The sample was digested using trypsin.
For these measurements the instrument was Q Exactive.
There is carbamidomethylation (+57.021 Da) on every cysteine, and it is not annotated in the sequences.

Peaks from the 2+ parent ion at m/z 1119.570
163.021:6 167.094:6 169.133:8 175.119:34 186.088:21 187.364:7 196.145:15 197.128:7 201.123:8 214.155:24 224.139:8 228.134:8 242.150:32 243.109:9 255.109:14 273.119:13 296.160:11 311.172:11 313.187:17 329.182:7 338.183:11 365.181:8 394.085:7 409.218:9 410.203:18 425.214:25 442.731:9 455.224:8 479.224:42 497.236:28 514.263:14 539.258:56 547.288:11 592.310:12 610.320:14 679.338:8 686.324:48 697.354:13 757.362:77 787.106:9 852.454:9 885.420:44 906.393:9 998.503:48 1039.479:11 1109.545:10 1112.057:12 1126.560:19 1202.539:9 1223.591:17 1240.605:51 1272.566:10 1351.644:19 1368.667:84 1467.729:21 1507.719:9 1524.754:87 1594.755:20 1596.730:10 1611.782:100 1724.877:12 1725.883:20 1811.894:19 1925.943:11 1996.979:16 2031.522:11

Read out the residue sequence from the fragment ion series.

Precursor (2+) at m/z 1119.570: neutral mass 2237.125 Da.

y series, read from the C-terminus, beginning at water plus a proton (19.018):
y1 175.119: +156.101 = R
y2 338.183: +163.064 = Y
y3 425.214: +87.031 = S
y4 539.258: +114.044 = N
y5 686.324: +147.066 = F
y6 757.362: +71.038 = A
y7 885.420: +128.058 = Q
y8 998.503: +113.083 = L/I
y9 1126.560: +128.057 = Q
y11 1368.667: +242.107 = possibly E + L/I, or N + Q (order not shown)
y12 1467.729: +99.062 = V
y13 1524.754: +57.025 = G
y14 1611.782: +87.028 = S
y15 1724.877: +113.095 = L/I
y16 1811.894: +87.017 = S
y17 1925.943: +114.049 = N
y18 1996.979: +71.036 = A
Difference between MH+ and the last y ion: 241.15 = possibly L/I + Q (order not shown)

b series from the N-terminal end, starting value H+ (1.007):
b2 242.150: +241.143 = possibly L/I + Q (order not shown)
b3 313.187: +71.037 = A
b5 514.263: +201.076 = possibly N + S (order not shown)

Together the steps give [gap 241.143]ANSLSGV[gap 242.107]QLQAFNSYR, with each open stretch written as its mass. Mass does not tell L from I, so L stands for either.

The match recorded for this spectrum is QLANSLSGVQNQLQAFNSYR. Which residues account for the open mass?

QL weighs 241.143, for the gap of 241.143.
QN weighs 242.102, for the gap of 242.107.
Total: 2237.119 Da calculated, 2237.125 Da from the precursor.

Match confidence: almost certain
Ion assignments: {"175.12": "y1 +R", "338.18": "y2 +Y", "425.21": "y3 +S", "539.26": "y4 +N", "686.32": "y5 +F", "757.36": "y6 +A", "885.42": "y7 +Q", "998.50": "y8 +L", "1126.56": "y9 +Q", "1368.67": "y11 +QN", "1467.73": "y12 +V", "1524.75": "y13 +G", "1611.78": "y14 +S", "1724.88": "y15 +L", "1811.89": "y16 +S", "1925.94": "y17 +N", "1996.98": "y18 +A", "242.15": "b2 +QL", "313.19": "b3 +A", "514.26": "b5 +NS", "1109.55": "y9-NH3", "1351.64": "y11-NH3", "1507.72": "y13-NH3", "1594.76": "y14-NH3", "224.14": "b2-H2O", "296.16": "b3-NH3", "409.22": "b4-H2O", "410.20": "b4-NH3", "497.24": "b5-NH3", "610.32": "b6-NH3", "697.35": "b7-NH3", "852.45": "b9-H2O", "1223.59": "b12-NH3", "214.16": "a2", "186.09": "internal AN", "201.12": "internal SL", "228.13": "internal VQ", "243.11": "internal QN", "255.11": "internal ANS-H2O", "273.12": "internal ANS", "1725.88": "y15 M+1"}